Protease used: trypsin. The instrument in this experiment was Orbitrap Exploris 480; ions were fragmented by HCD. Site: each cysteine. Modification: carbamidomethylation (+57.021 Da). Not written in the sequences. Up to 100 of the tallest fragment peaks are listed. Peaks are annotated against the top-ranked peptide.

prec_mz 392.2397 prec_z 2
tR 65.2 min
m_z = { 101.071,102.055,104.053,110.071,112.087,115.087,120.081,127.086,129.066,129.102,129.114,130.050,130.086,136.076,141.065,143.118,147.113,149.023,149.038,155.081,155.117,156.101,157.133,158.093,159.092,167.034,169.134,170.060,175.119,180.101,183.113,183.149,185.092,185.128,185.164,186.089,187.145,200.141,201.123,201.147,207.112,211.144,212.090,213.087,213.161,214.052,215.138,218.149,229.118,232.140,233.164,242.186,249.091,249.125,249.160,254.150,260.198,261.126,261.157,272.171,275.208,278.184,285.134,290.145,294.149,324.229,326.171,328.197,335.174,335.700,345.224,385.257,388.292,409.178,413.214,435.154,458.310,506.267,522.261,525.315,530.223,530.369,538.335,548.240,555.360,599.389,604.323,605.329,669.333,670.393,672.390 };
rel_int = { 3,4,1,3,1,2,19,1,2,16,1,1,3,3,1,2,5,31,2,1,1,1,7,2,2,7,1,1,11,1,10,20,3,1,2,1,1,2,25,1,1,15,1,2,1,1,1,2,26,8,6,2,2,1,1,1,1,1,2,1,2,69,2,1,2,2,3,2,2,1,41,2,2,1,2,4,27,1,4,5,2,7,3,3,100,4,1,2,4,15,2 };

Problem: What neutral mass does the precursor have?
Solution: Computed: 782.465 Da. Method: (m/z − 1.00728) × 2.

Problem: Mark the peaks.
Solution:
y1	175.119
y2	232.140
y3	345.224
y4	458.310
y5	555.360
y5(2+)	278.184
y6	670.393
y6(2+)	335.700
b2	229.118
b3	326.171
y1-17	158.093
y3-17	328.197
y5-17	538.335
a2	201.123
internal PL-28	183.149
internal DP-28	185.092
internal PL	211.144
internal DP	213.087
internal PLI	324.229
immonium R-17	112.087
immonium R	129.114

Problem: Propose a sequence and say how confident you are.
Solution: IDPLIGR
Confidence in the match: 95%
Likely co-fragmented peptide: TM[Oxidation]ADLVAALKK/3 at m/z 392.89, with y1 147.113, b2 249.091, y2 275.208, y3 388.292, b4 435.154, y5 530.369, b5 548.240